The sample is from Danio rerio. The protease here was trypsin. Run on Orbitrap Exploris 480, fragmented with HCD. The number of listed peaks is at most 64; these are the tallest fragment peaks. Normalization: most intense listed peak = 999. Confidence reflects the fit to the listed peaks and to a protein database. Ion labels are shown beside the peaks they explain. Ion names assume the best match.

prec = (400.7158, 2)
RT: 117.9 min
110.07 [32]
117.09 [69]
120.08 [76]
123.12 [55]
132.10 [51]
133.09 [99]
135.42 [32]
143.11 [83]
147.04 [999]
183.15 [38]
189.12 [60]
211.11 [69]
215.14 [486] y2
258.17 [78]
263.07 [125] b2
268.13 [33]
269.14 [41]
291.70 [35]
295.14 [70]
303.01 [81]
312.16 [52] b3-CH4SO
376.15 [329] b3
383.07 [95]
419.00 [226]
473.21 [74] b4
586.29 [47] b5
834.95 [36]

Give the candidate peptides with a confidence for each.
M[Oxidation]DIPLPV (confidence 98%)

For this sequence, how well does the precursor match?
The deviation from the calculated m/z of 400.7148 is +2.6 ppm.

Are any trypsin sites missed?
The peptide contains none.